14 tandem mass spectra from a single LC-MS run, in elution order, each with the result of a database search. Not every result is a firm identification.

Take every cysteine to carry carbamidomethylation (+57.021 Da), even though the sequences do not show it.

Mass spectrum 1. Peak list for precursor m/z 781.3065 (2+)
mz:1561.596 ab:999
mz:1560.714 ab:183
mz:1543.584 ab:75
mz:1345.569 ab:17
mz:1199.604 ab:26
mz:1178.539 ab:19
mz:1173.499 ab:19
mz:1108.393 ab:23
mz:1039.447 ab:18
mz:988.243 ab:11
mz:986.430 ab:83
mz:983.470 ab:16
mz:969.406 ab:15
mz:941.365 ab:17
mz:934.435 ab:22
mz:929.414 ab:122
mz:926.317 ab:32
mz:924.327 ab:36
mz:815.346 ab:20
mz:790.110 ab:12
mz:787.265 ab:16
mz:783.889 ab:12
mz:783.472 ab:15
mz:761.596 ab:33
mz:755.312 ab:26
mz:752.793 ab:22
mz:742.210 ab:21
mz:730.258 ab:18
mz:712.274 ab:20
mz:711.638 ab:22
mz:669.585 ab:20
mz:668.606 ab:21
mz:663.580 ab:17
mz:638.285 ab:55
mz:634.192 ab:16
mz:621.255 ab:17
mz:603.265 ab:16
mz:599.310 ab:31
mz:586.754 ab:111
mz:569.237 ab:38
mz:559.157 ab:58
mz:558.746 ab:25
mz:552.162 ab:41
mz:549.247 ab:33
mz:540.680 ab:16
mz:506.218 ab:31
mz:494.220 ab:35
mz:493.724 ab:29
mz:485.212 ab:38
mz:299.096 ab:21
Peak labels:
638.285	y5
929.414	y8 +PGH
986.430	y9 +G
493.724	y9++
586.754	y11++ +GE
752.793	y14++ +GCD
787.265	b9
924.327	b10 +H
621.255	y5-NH3
815.346	y7-NH3
969.406	y9-NH3
485.212	y9-NH3++
549.247	y10-H2O++
1561.596	prec
Suggested sequence: GGCDGEGPGHGYQDR
Probability: 99%

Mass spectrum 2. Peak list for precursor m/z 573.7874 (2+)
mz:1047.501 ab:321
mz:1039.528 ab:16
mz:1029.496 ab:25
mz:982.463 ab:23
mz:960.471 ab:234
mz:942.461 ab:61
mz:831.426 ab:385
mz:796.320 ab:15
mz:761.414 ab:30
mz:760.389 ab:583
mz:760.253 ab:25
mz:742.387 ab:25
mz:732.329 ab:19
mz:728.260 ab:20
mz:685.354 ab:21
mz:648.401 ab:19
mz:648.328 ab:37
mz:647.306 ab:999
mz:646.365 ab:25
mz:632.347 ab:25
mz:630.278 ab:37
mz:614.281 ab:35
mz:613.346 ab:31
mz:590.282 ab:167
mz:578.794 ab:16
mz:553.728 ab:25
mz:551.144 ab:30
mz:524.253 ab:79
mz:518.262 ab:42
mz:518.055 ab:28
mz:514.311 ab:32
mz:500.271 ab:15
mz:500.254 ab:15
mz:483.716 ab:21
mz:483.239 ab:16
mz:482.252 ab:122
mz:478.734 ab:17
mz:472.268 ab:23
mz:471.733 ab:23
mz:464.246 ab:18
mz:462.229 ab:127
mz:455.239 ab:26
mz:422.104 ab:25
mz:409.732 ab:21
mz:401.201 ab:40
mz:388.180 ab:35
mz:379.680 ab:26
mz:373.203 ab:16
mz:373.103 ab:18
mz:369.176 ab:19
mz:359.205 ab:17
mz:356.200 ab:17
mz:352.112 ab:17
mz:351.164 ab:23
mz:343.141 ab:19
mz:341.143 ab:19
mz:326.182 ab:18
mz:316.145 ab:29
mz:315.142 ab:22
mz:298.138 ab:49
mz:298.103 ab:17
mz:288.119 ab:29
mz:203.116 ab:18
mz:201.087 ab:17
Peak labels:
647.306	y7
760.389	y8 +I
831.426	y9 +A
1047.501	y11 +ES
524.253	y11++
316.145	b3 +VES
500.271	b5 +AI
630.278	y7-NH3
1029.496	y11-H2O
298.138	b3-H2O
369.176	b4-H2O
482.252	b5-H2O
201.087	AE internal
288.119	ESA internal
401.201	ESAI internal
Suggested sequence: VESAIAEGGASR
Probability: 45%
Close rivals: VSEAIAEGGASR (prob. 40%)

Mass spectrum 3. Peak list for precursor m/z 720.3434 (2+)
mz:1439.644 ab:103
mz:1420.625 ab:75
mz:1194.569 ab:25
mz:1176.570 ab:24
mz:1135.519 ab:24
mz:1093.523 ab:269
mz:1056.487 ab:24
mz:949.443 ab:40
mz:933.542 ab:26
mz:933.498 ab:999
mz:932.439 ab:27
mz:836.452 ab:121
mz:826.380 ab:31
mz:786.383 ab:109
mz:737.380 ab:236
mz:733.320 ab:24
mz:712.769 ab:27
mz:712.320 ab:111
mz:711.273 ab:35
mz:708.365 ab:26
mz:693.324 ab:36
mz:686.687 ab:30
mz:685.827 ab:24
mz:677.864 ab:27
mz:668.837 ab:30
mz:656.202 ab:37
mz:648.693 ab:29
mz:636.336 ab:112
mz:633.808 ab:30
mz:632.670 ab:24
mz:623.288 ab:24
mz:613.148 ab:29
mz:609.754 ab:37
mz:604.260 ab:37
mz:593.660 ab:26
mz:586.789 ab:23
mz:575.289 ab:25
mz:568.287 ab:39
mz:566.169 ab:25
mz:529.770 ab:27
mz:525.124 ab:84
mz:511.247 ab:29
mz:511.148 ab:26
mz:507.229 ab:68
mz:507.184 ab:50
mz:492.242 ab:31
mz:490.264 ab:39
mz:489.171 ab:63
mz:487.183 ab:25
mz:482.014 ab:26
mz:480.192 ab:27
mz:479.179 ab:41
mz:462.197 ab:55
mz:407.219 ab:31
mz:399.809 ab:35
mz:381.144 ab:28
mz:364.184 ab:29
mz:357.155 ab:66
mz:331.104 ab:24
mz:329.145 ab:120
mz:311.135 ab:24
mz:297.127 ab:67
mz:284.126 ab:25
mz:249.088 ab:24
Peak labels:
636.336	y5
737.380	y6 +T
836.452	y7 +V
933.498	y8 +P
1093.523	y9 +C
1194.569	y10 +T
507.184	b5
1176.570	y10-H2O
329.145	b4-H2O
489.171	b5-H2O
357.155	CPV internal
Suggested sequence: ASSTCPVTFENVK
Probability: 99%

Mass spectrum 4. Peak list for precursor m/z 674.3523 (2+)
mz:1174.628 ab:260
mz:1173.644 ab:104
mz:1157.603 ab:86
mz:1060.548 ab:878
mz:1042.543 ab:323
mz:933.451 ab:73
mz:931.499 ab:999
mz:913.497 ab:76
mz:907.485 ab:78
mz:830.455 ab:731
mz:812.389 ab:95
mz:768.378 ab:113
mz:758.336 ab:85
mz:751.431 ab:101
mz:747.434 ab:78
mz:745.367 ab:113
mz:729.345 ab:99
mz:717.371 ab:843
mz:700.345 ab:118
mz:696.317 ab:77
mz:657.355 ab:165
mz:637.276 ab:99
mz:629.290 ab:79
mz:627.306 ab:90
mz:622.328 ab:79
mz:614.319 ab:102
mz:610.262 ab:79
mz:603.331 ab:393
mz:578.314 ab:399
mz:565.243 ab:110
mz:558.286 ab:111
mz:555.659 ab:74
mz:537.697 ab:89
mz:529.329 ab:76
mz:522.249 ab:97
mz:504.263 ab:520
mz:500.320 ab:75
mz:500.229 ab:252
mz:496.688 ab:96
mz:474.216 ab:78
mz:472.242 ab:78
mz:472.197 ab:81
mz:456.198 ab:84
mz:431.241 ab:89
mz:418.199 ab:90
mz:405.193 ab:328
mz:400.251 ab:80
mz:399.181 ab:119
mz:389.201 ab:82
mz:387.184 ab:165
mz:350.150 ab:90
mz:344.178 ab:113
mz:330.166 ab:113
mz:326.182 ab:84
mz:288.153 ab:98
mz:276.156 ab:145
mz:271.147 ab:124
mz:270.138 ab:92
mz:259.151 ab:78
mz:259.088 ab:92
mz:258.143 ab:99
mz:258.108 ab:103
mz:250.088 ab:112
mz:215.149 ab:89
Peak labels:
276.156	y2 +EK
405.193	y3 +E
504.263	y4 +V
603.331	y5 +V
717.371	y6 +N
830.455	y7 +L
931.499	y8 +T
1060.548	y9 +E
288.153	b3 +SSL
745.367	b7
258.143	y2-H2O
387.184	y3-H2O
700.345	y6-NH3
913.497	y8-H2O
1042.543	y9-H2O
578.314	y10-H2O++
622.328	y11-NH3++
270.138	b3-H2O
399.181	b4-H2O
500.229	b5-H2O
344.178	LET internal
Suggested sequence: SSLETLNVVEEK
Probability: 99%

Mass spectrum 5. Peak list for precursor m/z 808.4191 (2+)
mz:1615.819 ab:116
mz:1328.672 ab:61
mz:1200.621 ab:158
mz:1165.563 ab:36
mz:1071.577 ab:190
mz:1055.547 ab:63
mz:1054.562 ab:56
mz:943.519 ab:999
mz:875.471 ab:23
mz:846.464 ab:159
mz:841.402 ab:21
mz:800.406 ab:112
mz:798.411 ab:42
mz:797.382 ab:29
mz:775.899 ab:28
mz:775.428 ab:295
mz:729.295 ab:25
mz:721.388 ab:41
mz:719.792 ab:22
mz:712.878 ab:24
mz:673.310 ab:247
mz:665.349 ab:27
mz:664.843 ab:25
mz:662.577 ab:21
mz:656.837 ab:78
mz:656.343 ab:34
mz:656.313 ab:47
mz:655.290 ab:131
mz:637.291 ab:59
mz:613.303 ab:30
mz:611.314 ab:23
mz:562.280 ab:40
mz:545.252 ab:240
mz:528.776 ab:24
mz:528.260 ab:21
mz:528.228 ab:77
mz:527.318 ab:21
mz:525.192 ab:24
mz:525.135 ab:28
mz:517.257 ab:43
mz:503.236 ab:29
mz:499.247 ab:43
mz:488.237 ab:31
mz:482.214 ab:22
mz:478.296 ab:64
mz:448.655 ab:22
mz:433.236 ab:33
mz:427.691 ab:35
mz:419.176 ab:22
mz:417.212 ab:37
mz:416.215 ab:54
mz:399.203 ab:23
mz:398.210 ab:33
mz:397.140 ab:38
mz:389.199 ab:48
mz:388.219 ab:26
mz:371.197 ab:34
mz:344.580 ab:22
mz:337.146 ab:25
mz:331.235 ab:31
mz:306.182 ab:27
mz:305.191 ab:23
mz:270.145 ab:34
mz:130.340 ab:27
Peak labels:
331.235	y3 +ALK
478.296	y4 +F
775.428	y7 +PAE
388.219	y7++
846.464	y8 +A
943.519	y9 +P
1071.577	y10 +Q
1200.621	y11 +E
1328.672	y12 +Q
664.843	y12++
721.388	y13++ +L
416.215	b4
545.252	b5 +E
673.310	b6 +Q
841.402	b8 +PA
1054.562	y10-NH3
712.878	y13-NH3++
270.145	b3-H2O
528.228	b5-NH3
655.290	b6-H2O
517.257	a5
1615.819	prec
499.247	LQEQ internal
665.349	y12++ iso1
Suggested sequence: SSLQEQPAPAEFALK
Probability: 99%

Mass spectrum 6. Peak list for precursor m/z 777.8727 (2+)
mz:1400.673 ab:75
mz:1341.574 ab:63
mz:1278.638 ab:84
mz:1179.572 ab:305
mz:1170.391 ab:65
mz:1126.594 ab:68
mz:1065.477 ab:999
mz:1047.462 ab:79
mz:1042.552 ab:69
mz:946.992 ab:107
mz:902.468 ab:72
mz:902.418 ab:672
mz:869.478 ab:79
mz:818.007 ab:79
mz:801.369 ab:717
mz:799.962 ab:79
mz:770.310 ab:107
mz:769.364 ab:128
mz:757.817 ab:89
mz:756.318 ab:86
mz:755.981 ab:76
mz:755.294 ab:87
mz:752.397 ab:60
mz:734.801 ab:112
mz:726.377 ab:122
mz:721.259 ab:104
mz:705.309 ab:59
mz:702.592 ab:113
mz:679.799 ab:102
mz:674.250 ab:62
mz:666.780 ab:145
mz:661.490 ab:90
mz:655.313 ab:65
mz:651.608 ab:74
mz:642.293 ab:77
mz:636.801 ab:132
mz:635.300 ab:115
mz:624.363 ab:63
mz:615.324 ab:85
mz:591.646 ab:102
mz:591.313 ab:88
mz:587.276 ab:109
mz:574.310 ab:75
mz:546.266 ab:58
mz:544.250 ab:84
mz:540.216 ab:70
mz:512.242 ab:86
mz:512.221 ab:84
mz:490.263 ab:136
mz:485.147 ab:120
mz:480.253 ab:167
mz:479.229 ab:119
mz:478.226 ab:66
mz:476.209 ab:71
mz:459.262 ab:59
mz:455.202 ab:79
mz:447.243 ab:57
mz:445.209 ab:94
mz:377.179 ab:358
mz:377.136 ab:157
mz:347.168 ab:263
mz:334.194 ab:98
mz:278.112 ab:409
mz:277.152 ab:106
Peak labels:
347.168	y3 +DGR
476.209	y4 +E
801.369	y7 +PDI
902.418	y8 +T
1065.477	y9 +Y
278.112	b2 +YN
377.179	b3 +V
490.263	b4 +I
1047.462	y9-H2O
769.364	prec-NH3++
277.152	IY internal
Suggested sequence: YNVIYTPDIEDGR
Probability: 99%

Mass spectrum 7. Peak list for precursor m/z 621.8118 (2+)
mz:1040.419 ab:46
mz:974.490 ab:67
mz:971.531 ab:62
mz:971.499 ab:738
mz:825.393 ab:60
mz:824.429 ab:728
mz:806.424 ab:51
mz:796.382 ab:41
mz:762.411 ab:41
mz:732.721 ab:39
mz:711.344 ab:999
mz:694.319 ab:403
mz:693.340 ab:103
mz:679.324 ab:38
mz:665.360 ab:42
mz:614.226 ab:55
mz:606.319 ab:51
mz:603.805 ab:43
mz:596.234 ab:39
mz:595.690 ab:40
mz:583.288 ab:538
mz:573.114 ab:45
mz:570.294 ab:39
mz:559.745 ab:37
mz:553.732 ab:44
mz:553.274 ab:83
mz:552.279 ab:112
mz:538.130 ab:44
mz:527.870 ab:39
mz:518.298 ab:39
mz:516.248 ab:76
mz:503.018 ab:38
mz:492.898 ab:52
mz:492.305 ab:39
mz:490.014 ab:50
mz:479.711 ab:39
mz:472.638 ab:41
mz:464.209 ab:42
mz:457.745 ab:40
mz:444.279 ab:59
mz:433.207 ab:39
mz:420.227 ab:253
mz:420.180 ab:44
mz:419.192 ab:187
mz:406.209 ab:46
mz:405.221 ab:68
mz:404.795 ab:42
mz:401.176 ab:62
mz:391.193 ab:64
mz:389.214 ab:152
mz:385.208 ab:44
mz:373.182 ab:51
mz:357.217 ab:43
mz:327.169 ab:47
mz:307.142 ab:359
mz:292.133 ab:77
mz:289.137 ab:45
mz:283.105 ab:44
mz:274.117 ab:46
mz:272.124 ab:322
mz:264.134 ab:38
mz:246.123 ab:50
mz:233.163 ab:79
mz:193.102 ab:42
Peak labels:
307.142	y2 +CK
420.227	y3 +I
583.288	y4 +Y
711.344	y5 +Q
824.429	y6 +I
971.499	y7 +F
272.124	b3 +GDV
419.192	b4 +F
694.319	y5-NH3
401.176	b4-H2O
391.193	a4
389.214	FIQ internal
518.298	IQYI internal
552.279	FIQY internal
Suggested sequence: GDVFIQYICK
Probability: 99%

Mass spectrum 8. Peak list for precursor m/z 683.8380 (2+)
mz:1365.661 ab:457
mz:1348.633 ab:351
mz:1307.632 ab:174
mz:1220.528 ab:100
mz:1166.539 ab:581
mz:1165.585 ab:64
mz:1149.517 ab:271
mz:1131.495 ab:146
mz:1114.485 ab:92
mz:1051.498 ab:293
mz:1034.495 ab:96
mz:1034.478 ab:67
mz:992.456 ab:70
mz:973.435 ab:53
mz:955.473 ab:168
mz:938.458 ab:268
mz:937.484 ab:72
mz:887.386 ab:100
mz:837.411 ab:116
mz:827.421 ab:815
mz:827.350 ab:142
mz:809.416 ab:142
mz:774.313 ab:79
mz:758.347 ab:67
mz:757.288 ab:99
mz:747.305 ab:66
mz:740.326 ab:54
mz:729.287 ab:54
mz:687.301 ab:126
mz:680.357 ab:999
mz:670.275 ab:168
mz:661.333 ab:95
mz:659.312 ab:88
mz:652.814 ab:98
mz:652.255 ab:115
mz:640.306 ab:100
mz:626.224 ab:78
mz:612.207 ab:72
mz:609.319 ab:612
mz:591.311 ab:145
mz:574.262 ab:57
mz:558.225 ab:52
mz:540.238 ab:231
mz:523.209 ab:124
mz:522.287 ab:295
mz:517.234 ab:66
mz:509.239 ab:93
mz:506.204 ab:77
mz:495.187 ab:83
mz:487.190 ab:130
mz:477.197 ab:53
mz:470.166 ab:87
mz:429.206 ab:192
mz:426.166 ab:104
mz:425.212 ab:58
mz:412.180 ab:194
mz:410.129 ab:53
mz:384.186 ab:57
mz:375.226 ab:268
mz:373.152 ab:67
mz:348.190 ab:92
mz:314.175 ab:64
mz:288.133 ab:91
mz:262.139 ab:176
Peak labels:
262.139	y2 +DK
375.226	y3 +L
522.287	y4 +F
937.484	y8
992.456	b9
425.212	y7-NH3++
412.180	b4-H2O
Suggested sequence: EAQTALACFLDK
Probability: 90%

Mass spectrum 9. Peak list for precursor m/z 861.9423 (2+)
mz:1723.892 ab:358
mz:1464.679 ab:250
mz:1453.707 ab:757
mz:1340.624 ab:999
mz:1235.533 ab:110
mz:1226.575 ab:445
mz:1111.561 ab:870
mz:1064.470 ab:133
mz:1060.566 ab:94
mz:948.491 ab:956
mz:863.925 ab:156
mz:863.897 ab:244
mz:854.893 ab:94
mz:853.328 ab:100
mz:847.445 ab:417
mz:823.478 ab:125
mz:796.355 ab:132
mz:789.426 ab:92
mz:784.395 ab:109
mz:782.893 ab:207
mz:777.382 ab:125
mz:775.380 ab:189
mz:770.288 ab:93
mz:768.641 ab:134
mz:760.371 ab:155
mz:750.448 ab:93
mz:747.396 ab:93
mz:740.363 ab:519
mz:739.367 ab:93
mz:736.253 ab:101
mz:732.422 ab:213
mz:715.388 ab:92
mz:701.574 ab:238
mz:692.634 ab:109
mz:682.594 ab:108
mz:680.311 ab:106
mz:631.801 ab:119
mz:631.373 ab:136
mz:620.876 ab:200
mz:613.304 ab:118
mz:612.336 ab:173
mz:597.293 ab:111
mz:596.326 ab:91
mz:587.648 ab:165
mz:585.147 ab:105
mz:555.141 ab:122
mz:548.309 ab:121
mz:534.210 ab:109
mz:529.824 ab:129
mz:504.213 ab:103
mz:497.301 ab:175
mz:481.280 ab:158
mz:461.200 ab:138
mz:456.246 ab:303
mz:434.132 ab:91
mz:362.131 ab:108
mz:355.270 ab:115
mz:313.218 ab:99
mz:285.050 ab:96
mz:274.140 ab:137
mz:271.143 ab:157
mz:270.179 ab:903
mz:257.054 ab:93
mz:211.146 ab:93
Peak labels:
631.373	y5
732.422	y6 +T
847.445	y7 +D
948.491	y8 +T
1111.561	y9 +Y
1226.575	y10 +D
1340.624	y11 +N
1453.707	y12 +I
270.179	b3 +GVI
497.301	b5 +IN
612.336	b6 +D
715.388	y6-NH3
775.380	y13-NH3++
456.246	IIND internal
Suggested sequence: GVIINDYTDTETLLR
Probability: 99%

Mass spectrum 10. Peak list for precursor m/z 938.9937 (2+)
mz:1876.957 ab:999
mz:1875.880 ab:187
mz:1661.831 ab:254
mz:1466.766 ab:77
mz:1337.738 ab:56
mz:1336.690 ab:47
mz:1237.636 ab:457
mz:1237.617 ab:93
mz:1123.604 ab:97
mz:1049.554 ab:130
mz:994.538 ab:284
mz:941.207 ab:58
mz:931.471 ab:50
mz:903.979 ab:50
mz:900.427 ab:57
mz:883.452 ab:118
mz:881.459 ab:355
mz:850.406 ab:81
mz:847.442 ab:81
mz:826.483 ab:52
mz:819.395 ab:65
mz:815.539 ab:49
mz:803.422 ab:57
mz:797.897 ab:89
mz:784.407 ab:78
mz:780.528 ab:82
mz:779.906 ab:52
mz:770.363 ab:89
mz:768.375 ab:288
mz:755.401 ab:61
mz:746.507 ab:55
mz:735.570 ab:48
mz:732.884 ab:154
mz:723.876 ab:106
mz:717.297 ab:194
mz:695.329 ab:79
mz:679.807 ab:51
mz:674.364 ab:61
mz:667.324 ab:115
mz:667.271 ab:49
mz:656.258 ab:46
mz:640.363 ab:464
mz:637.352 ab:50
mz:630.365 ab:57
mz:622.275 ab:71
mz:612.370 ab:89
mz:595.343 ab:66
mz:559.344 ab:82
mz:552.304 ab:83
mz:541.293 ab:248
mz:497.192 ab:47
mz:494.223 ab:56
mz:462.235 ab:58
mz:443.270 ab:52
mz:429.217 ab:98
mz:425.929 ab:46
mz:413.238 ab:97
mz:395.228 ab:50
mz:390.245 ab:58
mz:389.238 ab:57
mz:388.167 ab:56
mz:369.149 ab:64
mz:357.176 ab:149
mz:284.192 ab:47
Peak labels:
389.238	y3 +EIK
552.304	y4 +Y
667.324	y5 +D
768.375	y6 +T
881.459	y7 +L
994.538	y8 +L
1237.636	y10 +DQ
1336.690	y11 +V
732.884	y12++ +Q
284.192	b3 +ALV
413.238	b4 +E
541.293	b5 +Q
640.363	b6 +V
755.401	b7 +D
883.452	b8 +Q
723.876	y12-H2O++
395.228	b4-H2O
612.370	a6
357.176	VEQ internal
Suggested sequence: ALVEQVDQLLTDYEIK
Probability: 99%

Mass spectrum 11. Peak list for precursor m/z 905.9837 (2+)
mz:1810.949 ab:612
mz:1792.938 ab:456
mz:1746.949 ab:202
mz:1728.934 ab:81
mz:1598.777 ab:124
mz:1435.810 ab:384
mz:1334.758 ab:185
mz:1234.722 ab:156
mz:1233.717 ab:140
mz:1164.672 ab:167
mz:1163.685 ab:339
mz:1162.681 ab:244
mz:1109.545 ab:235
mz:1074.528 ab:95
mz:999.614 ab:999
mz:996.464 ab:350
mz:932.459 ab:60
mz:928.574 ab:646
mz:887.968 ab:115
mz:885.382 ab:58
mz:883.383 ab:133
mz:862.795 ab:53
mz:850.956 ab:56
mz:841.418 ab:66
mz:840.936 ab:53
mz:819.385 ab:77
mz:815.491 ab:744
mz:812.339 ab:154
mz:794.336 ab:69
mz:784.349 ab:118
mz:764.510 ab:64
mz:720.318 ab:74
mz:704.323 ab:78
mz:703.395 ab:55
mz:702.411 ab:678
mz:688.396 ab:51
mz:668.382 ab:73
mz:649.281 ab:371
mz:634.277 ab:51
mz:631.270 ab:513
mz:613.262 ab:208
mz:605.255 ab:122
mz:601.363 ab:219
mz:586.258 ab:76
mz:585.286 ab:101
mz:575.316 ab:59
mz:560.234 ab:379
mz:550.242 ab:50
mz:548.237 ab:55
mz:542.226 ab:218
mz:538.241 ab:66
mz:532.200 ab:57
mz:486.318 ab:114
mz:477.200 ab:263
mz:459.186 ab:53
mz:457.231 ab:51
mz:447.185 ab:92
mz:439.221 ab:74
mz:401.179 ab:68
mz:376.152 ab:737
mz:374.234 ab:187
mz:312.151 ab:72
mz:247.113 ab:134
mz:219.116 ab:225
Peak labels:
374.234	y3 +NLK
601.363	y5 +NL
702.411	y6 +T
815.491	y7 +L
928.574	y8 +L
999.614	y9 +A
1162.681	y10 +Y
1233.717	y11 +A
1334.758	y12 +T
1435.810	y13 +T
247.113	b2 +M(ox)V
376.152	b3 +E
477.200	b4 +T
649.281	b6 +TA
812.339	b7 +Y
883.383	b8 +A
996.464	b9 +L
1109.545	b10 +L
312.151	b3-CH4SO
459.186	b4-H2O
560.234	b5-H2O
585.286	b6-CH4SO
631.270	b6-H2O
794.336	b7-H2O
819.385	b8-CH4SO
219.116	a2
784.349	a7
1810.949	prec
1163.685	y10 iso1
1234.722	y11 iso1
Suggested sequence: M(ox)VETTAYALLTNLNLK
Probability: 99%

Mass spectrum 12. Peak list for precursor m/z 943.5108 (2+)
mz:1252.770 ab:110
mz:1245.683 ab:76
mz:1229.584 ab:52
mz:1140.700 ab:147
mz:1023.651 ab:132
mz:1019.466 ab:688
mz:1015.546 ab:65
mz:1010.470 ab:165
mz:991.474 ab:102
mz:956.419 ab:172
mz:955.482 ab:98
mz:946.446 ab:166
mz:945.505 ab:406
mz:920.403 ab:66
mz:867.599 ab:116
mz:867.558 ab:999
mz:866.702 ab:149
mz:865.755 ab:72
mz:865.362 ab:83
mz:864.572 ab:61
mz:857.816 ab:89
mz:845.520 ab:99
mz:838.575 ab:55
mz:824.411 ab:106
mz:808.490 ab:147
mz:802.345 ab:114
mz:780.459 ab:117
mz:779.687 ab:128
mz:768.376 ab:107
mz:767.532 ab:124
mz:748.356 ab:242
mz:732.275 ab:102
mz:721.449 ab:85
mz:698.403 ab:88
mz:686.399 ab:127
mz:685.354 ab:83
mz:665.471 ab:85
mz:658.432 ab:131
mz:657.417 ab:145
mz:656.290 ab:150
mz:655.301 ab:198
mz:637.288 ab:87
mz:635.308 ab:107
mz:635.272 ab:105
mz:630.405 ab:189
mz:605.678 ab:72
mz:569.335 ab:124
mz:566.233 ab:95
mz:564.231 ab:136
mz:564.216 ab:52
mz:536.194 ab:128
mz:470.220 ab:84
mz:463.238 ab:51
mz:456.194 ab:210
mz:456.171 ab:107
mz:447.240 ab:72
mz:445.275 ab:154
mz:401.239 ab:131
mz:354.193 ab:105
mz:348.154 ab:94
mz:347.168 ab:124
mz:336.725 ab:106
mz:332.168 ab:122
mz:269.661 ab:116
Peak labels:
445.275	y4
657.417	y6 +LV
867.558	y8 +PI
1023.651	y10 +GV
348.154	b3 +M(ox)VT
564.231	b5 +SE
635.272	b6 +A
748.356	b7 +L
920.403	b9 +DG
1019.466	b10 +V
1229.584	b12 +PI
991.474	a10
Suggested sequence: M(ox)VTSEALDGVPILVLANK
Probability: 99%

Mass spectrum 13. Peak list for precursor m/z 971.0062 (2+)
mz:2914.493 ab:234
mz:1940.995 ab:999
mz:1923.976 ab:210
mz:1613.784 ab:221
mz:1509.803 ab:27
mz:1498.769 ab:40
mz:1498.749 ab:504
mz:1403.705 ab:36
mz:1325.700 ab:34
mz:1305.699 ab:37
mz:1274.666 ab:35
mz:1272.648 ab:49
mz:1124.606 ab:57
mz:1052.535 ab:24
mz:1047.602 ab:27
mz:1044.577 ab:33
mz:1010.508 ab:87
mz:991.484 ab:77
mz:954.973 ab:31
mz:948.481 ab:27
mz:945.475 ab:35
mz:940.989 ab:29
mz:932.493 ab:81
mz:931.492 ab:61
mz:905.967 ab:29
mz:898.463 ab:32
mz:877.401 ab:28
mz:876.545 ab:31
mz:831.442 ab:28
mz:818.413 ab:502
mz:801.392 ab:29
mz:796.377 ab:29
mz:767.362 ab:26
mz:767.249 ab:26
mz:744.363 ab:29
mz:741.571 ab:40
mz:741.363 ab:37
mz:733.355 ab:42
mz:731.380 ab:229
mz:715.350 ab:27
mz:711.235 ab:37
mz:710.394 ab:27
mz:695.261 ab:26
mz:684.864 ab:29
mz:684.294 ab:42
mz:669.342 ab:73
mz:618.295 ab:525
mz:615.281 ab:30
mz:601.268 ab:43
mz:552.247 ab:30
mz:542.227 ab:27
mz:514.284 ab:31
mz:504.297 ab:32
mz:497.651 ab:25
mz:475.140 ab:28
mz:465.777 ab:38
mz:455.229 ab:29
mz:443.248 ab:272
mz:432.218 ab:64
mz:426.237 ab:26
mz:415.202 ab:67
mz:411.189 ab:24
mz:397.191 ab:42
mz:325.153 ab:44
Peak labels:
432.218	y4
618.295	y5 +W
731.380	y6 +I
818.413	y7 +S
931.492	y8 +I
1044.577	y9 +L
1272.648	y11 +NN
1498.769	y13 +PE
1613.784	y14 +D
443.248	b4
669.342	b6 +PE
1010.508	b9 +NNL
1509.803	b13
601.268	y5-NH3
801.392	y7-NH3
514.284	y9-NH3++
741.363	y13-NH3++
1305.699	b12-H2O
1940.995	prec
Suggested sequence: ITIDPENNLISIWNNGK
Probability: 99%

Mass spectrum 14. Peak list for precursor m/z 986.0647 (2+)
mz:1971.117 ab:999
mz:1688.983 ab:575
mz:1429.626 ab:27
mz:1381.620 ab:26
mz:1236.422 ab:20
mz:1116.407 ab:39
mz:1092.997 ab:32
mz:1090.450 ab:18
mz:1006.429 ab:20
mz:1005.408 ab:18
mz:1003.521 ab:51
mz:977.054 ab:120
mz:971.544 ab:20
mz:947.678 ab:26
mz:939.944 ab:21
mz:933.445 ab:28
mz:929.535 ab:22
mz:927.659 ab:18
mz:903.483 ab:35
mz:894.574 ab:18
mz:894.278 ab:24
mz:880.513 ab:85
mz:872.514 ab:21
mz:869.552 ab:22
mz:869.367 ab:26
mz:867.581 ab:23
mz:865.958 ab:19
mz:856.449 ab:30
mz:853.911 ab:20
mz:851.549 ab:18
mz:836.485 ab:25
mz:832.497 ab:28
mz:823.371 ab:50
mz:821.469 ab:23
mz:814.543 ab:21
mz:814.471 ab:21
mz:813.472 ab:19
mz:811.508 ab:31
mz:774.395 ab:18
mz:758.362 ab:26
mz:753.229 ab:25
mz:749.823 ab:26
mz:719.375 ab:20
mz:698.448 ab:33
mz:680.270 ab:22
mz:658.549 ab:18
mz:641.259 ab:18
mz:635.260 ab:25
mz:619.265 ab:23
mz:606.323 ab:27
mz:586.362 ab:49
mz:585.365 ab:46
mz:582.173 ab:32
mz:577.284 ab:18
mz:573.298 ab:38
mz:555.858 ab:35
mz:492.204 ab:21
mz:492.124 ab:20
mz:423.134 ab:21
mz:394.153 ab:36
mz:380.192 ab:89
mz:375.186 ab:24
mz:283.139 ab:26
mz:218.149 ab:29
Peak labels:
585.365	y5
698.448	y6 +L
1688.983	y15
880.513	y16++ +A
283.139	b3 +NPA
380.192	b4 +P
719.375	b7 +PLE
903.483	b9 +AI
836.485	y15-NH3++
573.298	b6-NH3
977.054	prec-H2O++
1971.117	prec
Suggested sequence: NPAPPLEAIEQILPTLVR
Probability: 90%

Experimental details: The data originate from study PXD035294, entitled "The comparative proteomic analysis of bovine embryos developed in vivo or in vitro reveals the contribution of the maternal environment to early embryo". The sample was taken from Bos taurus. Proteins were proteolysed with trypsin. Measured on timsTOF.